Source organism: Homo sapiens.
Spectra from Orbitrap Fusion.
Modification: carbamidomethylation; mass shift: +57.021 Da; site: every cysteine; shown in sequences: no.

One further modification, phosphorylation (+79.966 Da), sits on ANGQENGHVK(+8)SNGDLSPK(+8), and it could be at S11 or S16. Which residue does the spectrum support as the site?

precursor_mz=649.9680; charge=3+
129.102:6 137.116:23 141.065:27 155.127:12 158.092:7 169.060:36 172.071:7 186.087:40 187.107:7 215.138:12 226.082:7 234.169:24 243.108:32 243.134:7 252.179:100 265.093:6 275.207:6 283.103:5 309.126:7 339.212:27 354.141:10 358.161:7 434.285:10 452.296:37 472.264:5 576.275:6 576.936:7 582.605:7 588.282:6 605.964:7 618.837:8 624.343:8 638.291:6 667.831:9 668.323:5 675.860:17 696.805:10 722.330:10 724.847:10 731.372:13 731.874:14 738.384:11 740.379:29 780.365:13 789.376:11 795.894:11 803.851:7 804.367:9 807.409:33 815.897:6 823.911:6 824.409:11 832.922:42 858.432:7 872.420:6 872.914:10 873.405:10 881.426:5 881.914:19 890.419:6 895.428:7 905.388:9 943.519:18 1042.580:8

y3 at 339.212, y4 at 452.296 and y7 at 738.384: consistent with S11, not with S16. Localized to S11: ANGQENGHVK(+8)S(ph)NGDLSPK(+8).

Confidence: almost certain, 99%
Peak assignments: 137.116 y1-18; 155.127 y1; 158.092 a2; 169.060 b2-17; 172.071 int NG; 186.087 b2; 226.082 b3-17; 234.169 y2-18; 243.108 b3; 252.179 y2; 309.126 int NGH; 339.212 y3; 354.141 b4-17; 434.285 y4-18; 452.296 y4; 472.264 y9-98(2+); 588.282 y16(3+); 618.837 y12-98(2+); 624.343 y6; 667.831 y12(2+); 668.323 y12(2+)+i; 675.860 y13-98(2+); 724.847 y13(2+); 738.384 y7; 740.379 y14-98(2+); 780.365 y14-18(2+); 789.376 y14(2+); 807.409 y8-98; 832.922 y16-98(2+); 872.914 y16-18(2+); 873.405 y16-17(2+); 881.914 y16(2+); 905.388 y8; 943.519 y9-98; 1042.580 y10-98